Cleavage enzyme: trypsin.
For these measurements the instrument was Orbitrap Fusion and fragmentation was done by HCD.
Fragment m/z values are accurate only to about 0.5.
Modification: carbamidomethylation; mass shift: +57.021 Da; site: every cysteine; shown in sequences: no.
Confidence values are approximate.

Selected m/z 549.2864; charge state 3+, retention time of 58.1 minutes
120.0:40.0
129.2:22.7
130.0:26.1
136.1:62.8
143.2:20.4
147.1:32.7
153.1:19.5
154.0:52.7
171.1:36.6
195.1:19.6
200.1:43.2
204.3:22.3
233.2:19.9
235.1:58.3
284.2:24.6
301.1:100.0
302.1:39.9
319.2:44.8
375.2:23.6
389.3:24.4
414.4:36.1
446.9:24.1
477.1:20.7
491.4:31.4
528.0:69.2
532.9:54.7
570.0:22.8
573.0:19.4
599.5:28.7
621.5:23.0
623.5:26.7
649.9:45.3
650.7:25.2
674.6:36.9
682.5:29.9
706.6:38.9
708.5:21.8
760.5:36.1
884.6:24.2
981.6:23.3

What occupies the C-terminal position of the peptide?
K = lysine.

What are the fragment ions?
301.1,y3
136.1,imm(Y)
235.1,b2
649.9,y12 2+
706.6,y13 2+
414.4,y4 or y7 2+
147.1,y1
491.4,y9 2+
130.0,y1-NH3
284.2,y3-NH3
884.6,y8
981.6,y9
621.5,y11 2+
129.2,y1-H2O
204.3,y2

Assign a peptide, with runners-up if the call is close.
SM(ox)LGIM(ox)PGHIYLPGK
Est. probability: 0.99

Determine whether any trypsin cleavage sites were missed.
There are none.

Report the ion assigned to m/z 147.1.
m/z 147.1, ion y1, the last residue (K), charge 1+.

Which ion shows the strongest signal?
m/z 301.1 is assigned as y3, that is, the last 3 residues (PGK), charge 1+.

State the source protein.
Succinate--CoA ligase [ADP-forming] subunit alpha (mtkB, A0A1S1P988), residues 137 to 151.